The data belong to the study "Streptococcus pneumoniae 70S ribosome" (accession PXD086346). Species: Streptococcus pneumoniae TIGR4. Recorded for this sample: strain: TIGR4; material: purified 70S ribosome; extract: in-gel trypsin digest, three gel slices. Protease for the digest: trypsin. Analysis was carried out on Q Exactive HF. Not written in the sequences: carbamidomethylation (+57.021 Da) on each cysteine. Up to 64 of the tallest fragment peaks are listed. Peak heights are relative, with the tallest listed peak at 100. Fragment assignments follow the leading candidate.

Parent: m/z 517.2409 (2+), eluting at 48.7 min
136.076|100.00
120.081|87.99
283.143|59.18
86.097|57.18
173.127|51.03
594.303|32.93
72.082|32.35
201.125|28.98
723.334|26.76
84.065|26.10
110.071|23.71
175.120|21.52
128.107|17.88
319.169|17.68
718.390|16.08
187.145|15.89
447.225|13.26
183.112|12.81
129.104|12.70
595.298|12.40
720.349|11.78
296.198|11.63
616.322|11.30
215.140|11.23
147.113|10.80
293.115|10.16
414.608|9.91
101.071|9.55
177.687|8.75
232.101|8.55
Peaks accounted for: 101.071 is immonium Q; 120.081 is immonium F; 136.076 is immonium Y; 175.120 is y1; 283.143 is a2; 319.169 is y3; 447.225 is y4; 594.303 is y5; 723.334 is y6
Shortlist:
#1 FYEFQSGR - 99%
Molecular formula: C48H64N12O14
Monoisotopic mass: 1032.4665 Da
Explained intensity: 48%
Bond coverage: 5 of 7
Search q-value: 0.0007
Protein's organism: Streptococcus pneumoniae